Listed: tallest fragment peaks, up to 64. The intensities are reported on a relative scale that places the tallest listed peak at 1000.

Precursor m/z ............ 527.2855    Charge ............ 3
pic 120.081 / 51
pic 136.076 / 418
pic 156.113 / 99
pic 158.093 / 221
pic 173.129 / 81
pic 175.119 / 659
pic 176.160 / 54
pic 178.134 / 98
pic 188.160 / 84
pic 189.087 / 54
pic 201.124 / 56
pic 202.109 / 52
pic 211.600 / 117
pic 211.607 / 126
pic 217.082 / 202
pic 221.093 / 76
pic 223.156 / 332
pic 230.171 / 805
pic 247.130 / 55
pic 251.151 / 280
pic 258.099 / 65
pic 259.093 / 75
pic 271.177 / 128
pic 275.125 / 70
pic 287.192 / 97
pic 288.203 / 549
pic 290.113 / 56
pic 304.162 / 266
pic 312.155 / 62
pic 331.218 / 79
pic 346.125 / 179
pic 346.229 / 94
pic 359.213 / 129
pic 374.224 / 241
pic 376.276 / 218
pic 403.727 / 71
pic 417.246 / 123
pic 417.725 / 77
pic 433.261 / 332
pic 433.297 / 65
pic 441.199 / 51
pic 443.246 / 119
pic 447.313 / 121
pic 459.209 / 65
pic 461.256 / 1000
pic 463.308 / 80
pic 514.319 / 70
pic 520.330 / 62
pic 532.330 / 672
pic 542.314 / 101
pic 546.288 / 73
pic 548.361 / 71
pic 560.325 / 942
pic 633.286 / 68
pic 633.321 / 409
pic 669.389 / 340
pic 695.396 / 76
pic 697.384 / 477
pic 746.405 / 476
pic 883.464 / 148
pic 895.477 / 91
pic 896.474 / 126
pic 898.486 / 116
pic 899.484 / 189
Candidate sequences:
- (tmt)-GSSVHHLSEELR	0.99
Calculated monoisotopic mass: 1578.8317 Da | Species: Mus musculus | Observed mass: 1578.835 Da | Order not shown by the fragments: none
Annotated peaks:
pic 120.081 / 51 n/a
pic 136.076 / 418 n/a
pic 156.113 / 99 n/a
pic 158.093 / 221 y1-NH3
pic 173.129 / 81 internal LS-CO
pic 175.119 / 659 y1
pic 176.160 / 54 n/a
pic 178.134 / 98 n/a
pic 188.160 / 84 n/a
pic 189.087 / 54 internal SE-CO
pic 201.124 / 56 internal LS
pic 202.109 / 52 n/a
pic 211.600 / 117 n/a
pic 211.607 / 126 n/a
pic 217.082 / 202 internal SE
pic 221.093 / 76 n/a
pic 223.156 / 332 internal HL-CO
pic 230.171 / 805 tag ion
pic 247.130 / 55 internal HH-CO
pic 251.151 / 280 internal HL
pic 258.099 / 65 n/a
pic 259.093 / 75 internal EE
pic 271.177 / 128 y2-NH3
pic 275.125 / 70 internal HH
pic 287.192 / 97 b1
pic 288.203 / 549 y2
pic 290.113 / 56 n/a
pic 304.162 / 266 n/a
pic 312.155 / 62 n/a
pic 331.218 / 79 n/a
pic 346.125 / 179 internal SEE
pic 346.229 / 94 a2
pic 359.213 / 129 n/a
pic 374.224 / 241 b2
pic 376.276 / 218 n/a
pic 403.727 / 71 n/a
pic 417.246 / 123 y3
pic 417.725 / 77 b6^2+
pic 433.261 / 332 a3
pic 433.297 / 65 n/a
pic 441.199 / 51 n/a
pic 443.246 / 119 b3-H2O
pic 447.313 / 121 n/a
pic 459.209 / 65 internal LSEE
pic 461.256 / 1000 b3
pic 463.308 / 80 n/a
pic 514.319 / 70 n/a
pic 520.330 / 62 n/a
pic 532.330 / 672 a4
pic 542.314 / 101 b4-H2O
pic 546.288 / 73 y4
pic 548.361 / 71 n/a
pic 560.325 / 942 b4
pic 633.286 / 68 n/a
pic 633.321 / 409 y5
pic 669.389 / 340 a5
pic 695.396 / 76 n/a
pic 697.384 / 477 b5
pic 746.405 / 476 y6
pic 883.464 / 148 y7
pic 895.477 / 91 n/a
pic 896.474 / 126 n/a
pic 898.486 / 116 n/a
pic 899.484 / 189 n/a

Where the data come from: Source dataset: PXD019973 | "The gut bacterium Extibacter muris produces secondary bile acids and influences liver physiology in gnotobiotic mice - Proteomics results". Origin (species): Mus musculus. Experimental condition: material: liver. The peptides come from proteins digested with trypsin. The mass spectrometer used for acquisition was Q Exactive HF.